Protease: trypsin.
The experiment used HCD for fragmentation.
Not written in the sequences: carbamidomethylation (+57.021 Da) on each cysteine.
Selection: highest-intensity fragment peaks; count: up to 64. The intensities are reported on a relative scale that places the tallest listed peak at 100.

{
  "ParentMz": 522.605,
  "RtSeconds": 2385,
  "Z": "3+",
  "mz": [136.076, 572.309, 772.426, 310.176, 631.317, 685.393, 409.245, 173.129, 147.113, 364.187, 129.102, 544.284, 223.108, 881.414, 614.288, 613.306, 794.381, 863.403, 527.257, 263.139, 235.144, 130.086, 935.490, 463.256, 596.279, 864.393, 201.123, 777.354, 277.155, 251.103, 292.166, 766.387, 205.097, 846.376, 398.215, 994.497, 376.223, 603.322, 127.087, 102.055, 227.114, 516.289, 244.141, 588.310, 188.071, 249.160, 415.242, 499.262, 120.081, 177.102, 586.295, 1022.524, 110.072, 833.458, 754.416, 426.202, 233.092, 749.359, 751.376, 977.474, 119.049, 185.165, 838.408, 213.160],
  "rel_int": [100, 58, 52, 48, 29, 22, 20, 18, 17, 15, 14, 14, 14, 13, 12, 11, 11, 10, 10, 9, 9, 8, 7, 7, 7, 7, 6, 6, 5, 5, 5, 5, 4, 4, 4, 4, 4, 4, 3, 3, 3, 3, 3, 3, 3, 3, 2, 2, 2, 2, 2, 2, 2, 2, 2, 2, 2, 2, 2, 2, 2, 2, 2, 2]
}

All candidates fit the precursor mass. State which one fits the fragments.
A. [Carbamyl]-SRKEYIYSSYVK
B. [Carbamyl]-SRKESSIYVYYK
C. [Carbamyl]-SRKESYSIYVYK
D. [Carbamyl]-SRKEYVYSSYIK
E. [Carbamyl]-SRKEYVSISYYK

[Carbamyl]-SRKESYSIYVYK, listed as C.

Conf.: 0.95
Other possibilities: SRK[Carbamyl]ESYSIYVYK 0.05
Interpreted peaks for the leading candidate:
- 102.055: Imm-E
- 129.102: y1-H2O
- 130.086: y1-NH3
- 136.076: Imm-Y
- 147.113: y1
- 173.129: SI-CO internal
- 201.123: SI internal
- 223.108: SY-CO internal
- 233.092: SY-H2O internal
- 235.144: YV-CO internal
- 249.160: IY-CO internal
- 251.103: SY internal
- 263.139: YV internal
- 277.155: IY internal
- 292.166: y2-H2O
- 310.176: y2
- 364.187: YSI internal
- 376.223: IYV internal
- 398.215: b3-NH3
- 409.245: y3
- 415.242: b3
- 426.202: YVY internal
- 463.256: SIYV internal
- 516.289: a4
- 527.257: b4-NH3
- 544.284: b4
- 572.309: y4
- 603.322: a5
- 613.306: b5-H2O
- 614.288: b5-NH3
- 631.317: b5
- 685.393: y5
- 754.416: y6-H2O
- 766.387: a6
- 772.426: y6
- 777.354: b6-NH3
- 794.381: b6
- 863.403: b7-H2O
- 864.393: b7-NH3
- 881.414: b7
- 935.490: y7
- 977.474: b8-NH3
- 994.497: b8
- 1022.524: y8